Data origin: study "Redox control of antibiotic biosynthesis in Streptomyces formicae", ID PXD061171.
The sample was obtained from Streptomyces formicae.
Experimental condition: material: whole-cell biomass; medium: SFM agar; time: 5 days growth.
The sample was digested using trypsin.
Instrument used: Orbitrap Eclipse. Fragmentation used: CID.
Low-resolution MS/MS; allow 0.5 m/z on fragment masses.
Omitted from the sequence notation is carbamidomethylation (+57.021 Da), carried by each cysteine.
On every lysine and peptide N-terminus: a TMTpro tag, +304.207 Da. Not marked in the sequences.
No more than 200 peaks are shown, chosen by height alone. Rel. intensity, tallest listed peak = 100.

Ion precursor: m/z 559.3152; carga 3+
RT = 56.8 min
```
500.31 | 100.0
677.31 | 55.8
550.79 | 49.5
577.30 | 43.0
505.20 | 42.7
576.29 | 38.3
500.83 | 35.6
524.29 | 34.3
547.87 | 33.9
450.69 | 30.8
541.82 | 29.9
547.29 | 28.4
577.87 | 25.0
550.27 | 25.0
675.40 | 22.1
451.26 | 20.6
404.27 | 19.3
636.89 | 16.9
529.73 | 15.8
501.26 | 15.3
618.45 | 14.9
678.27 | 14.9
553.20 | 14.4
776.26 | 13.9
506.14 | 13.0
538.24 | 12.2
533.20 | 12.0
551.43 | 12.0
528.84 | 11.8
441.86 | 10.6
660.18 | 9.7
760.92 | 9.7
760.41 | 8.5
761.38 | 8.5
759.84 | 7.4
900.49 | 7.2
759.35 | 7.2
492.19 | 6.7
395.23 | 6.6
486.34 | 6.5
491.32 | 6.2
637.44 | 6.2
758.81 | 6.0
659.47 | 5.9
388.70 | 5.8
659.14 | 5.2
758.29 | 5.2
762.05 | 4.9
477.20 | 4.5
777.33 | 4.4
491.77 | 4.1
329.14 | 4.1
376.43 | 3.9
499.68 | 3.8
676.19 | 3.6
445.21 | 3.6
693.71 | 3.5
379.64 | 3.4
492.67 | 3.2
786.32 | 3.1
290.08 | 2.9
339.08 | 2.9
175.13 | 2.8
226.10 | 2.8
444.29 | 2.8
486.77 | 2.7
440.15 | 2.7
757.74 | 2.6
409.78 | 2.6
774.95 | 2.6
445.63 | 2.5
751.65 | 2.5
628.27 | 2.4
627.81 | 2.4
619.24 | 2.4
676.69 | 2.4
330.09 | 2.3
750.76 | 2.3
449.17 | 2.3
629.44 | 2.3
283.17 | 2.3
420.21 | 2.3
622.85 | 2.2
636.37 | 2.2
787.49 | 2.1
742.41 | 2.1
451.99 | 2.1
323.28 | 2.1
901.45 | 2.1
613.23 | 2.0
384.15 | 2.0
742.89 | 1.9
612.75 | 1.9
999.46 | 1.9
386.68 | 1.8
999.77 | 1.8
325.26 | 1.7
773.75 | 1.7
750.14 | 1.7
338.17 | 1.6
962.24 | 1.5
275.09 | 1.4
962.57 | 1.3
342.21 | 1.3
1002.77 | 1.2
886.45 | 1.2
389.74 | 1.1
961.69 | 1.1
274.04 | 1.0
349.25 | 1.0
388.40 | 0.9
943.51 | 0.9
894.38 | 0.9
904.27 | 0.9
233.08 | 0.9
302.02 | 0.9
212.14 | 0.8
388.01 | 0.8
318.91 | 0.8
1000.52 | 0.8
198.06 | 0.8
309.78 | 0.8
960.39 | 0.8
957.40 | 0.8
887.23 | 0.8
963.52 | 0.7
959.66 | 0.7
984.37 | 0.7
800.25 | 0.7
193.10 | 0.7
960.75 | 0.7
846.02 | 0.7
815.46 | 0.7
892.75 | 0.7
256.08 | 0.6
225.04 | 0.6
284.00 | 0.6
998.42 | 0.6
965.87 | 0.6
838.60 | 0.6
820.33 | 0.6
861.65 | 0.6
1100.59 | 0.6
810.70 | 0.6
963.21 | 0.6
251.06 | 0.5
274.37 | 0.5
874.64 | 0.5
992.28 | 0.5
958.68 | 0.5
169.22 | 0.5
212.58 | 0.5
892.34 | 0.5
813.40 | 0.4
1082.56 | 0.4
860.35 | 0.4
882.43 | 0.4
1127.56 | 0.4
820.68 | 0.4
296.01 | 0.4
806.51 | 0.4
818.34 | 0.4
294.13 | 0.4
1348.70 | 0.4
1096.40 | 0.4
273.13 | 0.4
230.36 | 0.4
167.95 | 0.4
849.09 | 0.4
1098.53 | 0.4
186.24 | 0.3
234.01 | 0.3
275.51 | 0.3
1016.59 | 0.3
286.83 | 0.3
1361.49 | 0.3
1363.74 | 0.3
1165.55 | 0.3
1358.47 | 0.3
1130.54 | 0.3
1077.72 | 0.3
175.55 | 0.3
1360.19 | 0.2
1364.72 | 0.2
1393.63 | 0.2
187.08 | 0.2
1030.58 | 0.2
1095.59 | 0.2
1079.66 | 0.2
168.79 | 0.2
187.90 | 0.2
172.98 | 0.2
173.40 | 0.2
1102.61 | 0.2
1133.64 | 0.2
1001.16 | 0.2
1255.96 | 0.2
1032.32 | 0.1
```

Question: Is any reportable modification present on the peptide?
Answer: Negative.

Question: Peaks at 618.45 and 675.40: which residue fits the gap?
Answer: The observed gap, 56.95, agrees with the residue mass of glycine (G), 57.02.

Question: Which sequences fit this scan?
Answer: {"VLTGPQVTATNDR": "near certain, 99%"}

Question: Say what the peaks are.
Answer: 175.13 = y1, 290.08 = y2, 339.08 = y6^2, 388.70 = y7^2, 404.27 = b1 or y3, 441.86 = b6-H2O^2, 450.69 = b6^2, 491.32 = b7-H2O^2, 500.31 = b7^2, 505.20 = y4, 506.14 = y4 13C, 529.73 = y10^2, 541.82 = b8-H2O^2, 550.79 = b8^2, 553.20 = precursor-H2O^3, 576.29 = y5, 577.30 = b9-H2O^2, 618.45 = b3, 636.89 = y12^2 or b10^2, 675.40 = b4, 677.31 = y6, 678.27 = y6 13C, 742.41 = b12-H2O^2, 759.35 = y7-NH3, 776.26 = y7, 777.33 = y7 13C, 900.49 = b6, 901.45 = b6 13C